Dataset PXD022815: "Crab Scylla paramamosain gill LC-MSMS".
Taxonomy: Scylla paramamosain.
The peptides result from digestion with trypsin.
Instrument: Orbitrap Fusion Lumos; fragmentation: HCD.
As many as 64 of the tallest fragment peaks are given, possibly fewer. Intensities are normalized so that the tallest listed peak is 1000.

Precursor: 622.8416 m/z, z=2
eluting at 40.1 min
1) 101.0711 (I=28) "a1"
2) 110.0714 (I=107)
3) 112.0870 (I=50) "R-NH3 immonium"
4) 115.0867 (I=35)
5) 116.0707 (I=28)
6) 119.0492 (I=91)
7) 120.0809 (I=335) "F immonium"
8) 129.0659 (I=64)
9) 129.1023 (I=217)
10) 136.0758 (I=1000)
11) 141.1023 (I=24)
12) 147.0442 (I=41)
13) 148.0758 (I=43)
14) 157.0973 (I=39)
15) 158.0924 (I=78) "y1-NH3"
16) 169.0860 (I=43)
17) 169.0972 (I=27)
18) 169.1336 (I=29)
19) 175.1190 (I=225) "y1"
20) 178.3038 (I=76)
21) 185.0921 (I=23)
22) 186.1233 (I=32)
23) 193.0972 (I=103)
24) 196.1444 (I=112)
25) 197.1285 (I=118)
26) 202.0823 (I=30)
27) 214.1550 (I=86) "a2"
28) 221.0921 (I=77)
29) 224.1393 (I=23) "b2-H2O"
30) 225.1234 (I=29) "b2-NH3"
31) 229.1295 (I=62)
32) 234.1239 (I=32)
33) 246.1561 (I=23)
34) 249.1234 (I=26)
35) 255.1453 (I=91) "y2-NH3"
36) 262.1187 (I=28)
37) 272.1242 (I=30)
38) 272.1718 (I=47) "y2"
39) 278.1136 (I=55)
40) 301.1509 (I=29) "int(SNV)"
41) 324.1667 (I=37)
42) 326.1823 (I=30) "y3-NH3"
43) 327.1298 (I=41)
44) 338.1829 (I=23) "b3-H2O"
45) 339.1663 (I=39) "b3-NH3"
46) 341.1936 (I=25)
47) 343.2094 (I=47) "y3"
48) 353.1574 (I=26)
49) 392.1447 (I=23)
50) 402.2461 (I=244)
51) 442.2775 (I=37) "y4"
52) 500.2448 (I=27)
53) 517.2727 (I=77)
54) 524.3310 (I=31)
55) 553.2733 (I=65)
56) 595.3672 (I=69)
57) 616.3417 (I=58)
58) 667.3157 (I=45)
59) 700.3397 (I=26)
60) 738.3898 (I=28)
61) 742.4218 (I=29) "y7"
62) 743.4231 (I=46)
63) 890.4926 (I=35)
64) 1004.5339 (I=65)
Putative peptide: QINFSNVVAPR
P(correct): 0.99
Not ruled out: none close
Mods: none; Formula: C55H89N17O16; Mass error: +1.1 ppm; Cleavages seen: 5 of 10; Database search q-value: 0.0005; Protein match: Staphylococcal nuclease domain-containing protein 1 (O3P69_016033, A0AAW0TAN0); Organism: Scylla paramamosain
Probable co-eluting peptide: YGGYFPSRPDNVKFEDVDGVAR (4+, m/z 622.80): b2 221.0921, y2 246.1561, b3 278.1136, y4 402.2461, y5 517.2727, y6 616.3417